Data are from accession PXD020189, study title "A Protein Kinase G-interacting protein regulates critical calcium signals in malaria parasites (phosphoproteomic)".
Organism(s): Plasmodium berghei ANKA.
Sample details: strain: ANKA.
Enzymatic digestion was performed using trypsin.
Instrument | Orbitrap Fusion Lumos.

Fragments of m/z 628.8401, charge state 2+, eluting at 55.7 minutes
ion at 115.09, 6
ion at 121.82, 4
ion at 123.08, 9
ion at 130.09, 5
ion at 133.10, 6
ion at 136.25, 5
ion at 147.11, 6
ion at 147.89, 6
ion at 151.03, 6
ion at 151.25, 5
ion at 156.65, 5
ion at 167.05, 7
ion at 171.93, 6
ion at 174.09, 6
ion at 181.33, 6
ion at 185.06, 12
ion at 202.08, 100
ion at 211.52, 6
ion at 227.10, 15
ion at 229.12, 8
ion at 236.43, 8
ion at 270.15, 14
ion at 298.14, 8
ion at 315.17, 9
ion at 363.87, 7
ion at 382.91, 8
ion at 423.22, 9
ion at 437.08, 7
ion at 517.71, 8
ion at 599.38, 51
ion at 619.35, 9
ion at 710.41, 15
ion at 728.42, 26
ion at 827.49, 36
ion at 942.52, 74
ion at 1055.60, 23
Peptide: SNIDVEPEILK 99%
PTMs: none | Molecular formula: C55H93N13O20 | Precursor mass error: -0.3 ppm | Explained intensity: 73% | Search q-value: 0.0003 | Protein match: Uncharacterized protein (PBANKA_0307100, A0A509AH36) | Residues: 115-125 | Order taken from the database: S1-N2, P7-L10
Peak annotations: 130.09 y1-NH3, 147.11 y1, 174.09 a2, 185.06 b2-NH3, 202.08 b2, 227.10 internal-EP, 229.12 internal-ID, 298.14 b3-NH3, 315.17 b3, 599.38 y5, 710.41 y6-H2O, 728.42 y6, 827.49 y7, 942.52 y8, 1055.60 y9